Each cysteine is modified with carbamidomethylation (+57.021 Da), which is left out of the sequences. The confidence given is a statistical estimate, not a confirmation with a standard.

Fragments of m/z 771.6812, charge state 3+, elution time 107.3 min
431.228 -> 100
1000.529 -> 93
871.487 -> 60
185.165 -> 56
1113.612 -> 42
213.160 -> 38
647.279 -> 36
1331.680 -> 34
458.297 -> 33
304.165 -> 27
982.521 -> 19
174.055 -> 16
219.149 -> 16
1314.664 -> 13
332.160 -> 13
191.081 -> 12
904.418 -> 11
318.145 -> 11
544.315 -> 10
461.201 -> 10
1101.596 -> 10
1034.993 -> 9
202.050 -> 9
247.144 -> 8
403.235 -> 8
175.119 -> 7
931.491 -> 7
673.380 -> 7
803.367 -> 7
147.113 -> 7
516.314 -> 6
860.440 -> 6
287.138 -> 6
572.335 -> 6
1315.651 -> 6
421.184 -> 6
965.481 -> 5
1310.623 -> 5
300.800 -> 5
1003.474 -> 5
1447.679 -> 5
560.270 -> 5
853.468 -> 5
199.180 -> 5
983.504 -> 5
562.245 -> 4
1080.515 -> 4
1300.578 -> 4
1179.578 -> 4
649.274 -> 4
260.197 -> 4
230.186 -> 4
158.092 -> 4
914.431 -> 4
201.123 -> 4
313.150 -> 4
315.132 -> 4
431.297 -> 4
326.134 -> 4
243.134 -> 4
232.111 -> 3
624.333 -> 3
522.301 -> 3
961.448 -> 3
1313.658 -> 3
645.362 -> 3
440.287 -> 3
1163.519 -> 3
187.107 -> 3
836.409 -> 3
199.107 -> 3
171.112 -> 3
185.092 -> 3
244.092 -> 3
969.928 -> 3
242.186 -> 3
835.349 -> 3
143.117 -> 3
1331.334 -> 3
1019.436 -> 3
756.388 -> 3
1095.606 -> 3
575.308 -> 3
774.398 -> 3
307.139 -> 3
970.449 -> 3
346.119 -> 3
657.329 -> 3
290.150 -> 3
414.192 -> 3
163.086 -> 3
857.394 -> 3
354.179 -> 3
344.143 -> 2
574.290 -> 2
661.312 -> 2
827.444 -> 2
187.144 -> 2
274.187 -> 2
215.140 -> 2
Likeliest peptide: NACVDQFTTLCVTGVPENCK [probable, 90%]
Calculated monoisotopic mass: 2312.0235 Da
Precursor mass error: -0.8 ppm
Share of listed intensity explained: 9%
Protein: Xanthine dehydrogenase/oxidase (Xdh, P22985)
Residues: 1306-1325
Residues whose order the peaks leave open: N1-C3, V4-F7, T8-L10, G14-V15, P16-E17
Peak identities: y1 (147.113) | y2 (307.139) | y3 (421.184) | y5 (647.279) | y7 (803.367) | y8 (904.418) | y9 (1003.474) | y10 (1163.519) | b3 (346.119) | b7 (835.349) | b9-H2O (1019.436) | a2 (158.092)

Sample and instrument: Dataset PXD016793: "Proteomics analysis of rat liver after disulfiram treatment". Biological source: Rattus norvegicus. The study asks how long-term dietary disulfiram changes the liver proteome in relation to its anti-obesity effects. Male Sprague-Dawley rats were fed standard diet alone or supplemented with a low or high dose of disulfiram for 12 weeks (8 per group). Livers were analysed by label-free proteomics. The digesting enzyme was trypsin. Acquired on Q Exactive with HCD.